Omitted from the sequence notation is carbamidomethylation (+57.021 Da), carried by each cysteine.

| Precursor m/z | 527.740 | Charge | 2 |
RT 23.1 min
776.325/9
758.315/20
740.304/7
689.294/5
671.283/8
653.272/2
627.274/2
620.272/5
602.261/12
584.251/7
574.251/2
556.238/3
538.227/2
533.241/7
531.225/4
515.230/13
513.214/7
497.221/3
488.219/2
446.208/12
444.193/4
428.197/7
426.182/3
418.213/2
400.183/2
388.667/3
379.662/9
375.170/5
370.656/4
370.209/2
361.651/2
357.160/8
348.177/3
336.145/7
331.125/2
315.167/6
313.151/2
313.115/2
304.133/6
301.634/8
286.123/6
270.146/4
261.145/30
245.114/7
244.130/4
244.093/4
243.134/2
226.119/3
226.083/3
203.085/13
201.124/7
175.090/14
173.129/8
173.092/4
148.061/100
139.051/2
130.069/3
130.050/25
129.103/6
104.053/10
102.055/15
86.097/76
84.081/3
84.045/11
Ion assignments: 148.061 is y_1, 261.145 is y_2, 348.177 is y_3, 203.085 is b_2, 304.133 is b_3, 375.170 is b_4, 446.208 is b_5, 533.241 is b_6, 620.272 is b_7, 130.050 is y_1-18, 243.134 is y_2-18, 286.123 is b_3-18, 357.160 is b_4-18, 428.197 is b_5-18, 515.230 is b_6-18, 602.261 is b_7-18, 689.294 is b_8-18, 776.325 is b_9-18, 175.090 is a_2, 418.213 is a_5, 173.092 is AT internal, 173.129 is SL-28 internal, 201.124 is SL internal, 226.119 is ATA-18 internal, 244.130 is ATA internal, 315.167 is ATAA internal, 84.045 is Imm-E-18, 86.097 is Imm-L/I, 102.055 is Imm-E, 104.053 is Imm-M
Match: MATAASSSSLE
Assignment confidence: firm, 99%
Mods: none; Formula: C41H71N11O19S; Matched intensity: 74%; Observed mass: 1053.465 Da

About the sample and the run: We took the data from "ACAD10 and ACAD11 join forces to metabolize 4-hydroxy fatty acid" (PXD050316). In terms of species, the sample is from Homo sapiens. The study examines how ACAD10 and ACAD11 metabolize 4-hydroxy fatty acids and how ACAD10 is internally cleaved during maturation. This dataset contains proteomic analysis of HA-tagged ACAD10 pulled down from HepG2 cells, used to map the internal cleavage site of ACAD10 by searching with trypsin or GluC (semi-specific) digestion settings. Sample details: material: cell lysate affinity pull-down; extract: anti-HA pull-down. Digest: Glu-C. These are HCD spectra acquired on Orbitrap Fusion Lumos.